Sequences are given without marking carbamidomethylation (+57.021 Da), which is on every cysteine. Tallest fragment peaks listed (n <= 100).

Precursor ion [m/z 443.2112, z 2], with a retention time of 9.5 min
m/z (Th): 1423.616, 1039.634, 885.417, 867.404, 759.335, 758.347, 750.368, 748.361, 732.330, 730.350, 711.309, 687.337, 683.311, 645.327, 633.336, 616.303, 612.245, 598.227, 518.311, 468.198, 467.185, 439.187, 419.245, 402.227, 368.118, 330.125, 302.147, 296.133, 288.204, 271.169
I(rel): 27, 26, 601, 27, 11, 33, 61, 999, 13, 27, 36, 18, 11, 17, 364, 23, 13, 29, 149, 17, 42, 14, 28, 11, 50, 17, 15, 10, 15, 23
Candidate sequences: {"HDDVMLR": "very high"}
Formula: C36H60N12O12S | Error: -10.8 ppm | Explained intensity: 87% | Bond coverage: 6 of 6 | Taxon: Periconia digitata | Measured neutral mass: 884.408 Da
Peak annotations:
- y2, 288.204
- y3, 419.245
- y4, 518.311
- y5, 633.336
- y6, 748.361
- b3, 368.118
- b4, 467.185
- b5, 598.227
- b6, 711.309
- y5-17, 616.303
- y6-18, 730.350
- a6, 683.311
- precursor, 885.417

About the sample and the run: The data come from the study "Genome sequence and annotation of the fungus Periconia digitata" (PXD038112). Sample organism: Periconia digitata. Sample conditions: strain: Y3 (CNCM I-4278); material: mycelium. Digestion protease: trypsin. The experiment used timsTOF Pro as its mass spectrometer.